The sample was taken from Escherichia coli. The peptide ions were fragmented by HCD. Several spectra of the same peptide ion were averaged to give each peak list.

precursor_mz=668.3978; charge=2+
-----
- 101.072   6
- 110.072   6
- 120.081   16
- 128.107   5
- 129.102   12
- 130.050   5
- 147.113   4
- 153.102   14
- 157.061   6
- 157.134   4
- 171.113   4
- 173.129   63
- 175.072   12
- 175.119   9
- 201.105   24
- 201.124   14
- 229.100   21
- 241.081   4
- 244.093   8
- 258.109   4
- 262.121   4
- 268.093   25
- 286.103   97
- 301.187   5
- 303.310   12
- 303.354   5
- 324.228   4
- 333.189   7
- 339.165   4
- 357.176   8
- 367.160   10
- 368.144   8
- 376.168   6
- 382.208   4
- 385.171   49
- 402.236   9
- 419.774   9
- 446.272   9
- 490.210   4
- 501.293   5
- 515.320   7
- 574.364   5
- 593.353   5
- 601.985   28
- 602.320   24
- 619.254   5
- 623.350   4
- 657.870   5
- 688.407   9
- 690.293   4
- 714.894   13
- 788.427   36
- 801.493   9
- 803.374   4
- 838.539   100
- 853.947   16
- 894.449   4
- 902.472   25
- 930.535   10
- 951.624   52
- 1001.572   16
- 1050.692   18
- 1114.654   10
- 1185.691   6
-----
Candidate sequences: {"(ac)-DQVLPLILTGPK": 0.99}
Calculated mass: 1334.7810 Da | Intensity explained: 46% | Backbone bonds with an ion: 7 of 11 | Residues the ladder does not order: D1-Q2, P5-I7, G10-P11
Fragment ions: immonium Q = 101.072, y1-H2O = 129.102, a1 = 130.050, y1 = 147.113, a2 = 258.109, b2-H2O = 268.093, b2 = 286.103, y3 = 301.187, int LPL = 324.228, a3 = 357.176, b3-H2O = 367.160, b3-NH3 = 368.144, b3 = 385.171, y4 = 402.236, y8^2 = 419.774, y5 = 515.320, y8 = 838.539, y9 = 951.624, y10 = 1050.692